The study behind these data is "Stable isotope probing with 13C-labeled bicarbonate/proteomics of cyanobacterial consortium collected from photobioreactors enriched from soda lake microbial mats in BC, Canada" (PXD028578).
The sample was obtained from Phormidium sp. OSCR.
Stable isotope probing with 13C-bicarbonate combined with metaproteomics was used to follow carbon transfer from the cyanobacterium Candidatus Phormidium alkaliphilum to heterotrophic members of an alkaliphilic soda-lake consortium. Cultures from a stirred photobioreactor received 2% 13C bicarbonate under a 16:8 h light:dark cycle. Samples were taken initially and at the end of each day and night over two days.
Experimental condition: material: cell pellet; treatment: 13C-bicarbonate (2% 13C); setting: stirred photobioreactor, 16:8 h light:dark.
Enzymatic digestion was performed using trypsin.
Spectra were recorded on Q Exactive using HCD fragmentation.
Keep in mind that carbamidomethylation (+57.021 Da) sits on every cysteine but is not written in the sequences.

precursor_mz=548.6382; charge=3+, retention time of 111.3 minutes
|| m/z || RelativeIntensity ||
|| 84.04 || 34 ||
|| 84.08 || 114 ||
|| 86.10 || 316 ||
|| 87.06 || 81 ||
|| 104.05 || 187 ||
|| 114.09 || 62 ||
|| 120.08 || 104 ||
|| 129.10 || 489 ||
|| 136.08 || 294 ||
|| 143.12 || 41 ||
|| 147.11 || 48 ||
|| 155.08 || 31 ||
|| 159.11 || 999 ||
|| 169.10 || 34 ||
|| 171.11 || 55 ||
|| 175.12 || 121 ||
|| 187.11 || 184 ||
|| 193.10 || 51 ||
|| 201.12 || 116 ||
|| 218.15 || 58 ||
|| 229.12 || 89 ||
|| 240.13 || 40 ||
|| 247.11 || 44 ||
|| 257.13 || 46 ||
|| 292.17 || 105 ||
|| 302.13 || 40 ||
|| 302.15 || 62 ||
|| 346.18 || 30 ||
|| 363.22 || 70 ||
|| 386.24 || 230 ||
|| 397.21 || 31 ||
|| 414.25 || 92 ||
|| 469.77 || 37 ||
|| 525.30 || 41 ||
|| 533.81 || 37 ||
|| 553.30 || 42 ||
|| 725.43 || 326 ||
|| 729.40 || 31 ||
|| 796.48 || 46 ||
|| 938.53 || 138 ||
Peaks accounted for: {"147.11": "y1 +K", "218.15": "y2 +A", "386.24": "y4 +PA", "938.53": "y10", "469.77": "y10²⁺", "533.81": "y11²⁺ +K", "729.40": "y14²⁺ +DLY", "187.11": "b2 +SV", "129.10": "y1-H2O", "201.12": "y2-NH3", "525.30": "y6-NH3", "169.10": "b2-H2O", "397.21": "b4-H2O", "159.11": "a2", "143.12": "int GL-CO", "155.08": "int PG", "171.11": "int GL", "229.12": "int DL", "240.13": "int PAA", "292.17": "int YK", "553.30": "int PGLEGV", "84.04": "imm E-H2O", "84.08": "imm K-NH3", "86.10": "imm L/I", "136.08": "imm Y"}
Peptide call: SVDLYKPGLEGVPAAK
Confidence: strong
Also possible: none close
PTMs: none; Intensity explained: 73%; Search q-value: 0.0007; Precursor neutral mass: 1642.893 Da; Order not shown by the fragments: S1-V2, D3-Y5, P7-V12, P13-A14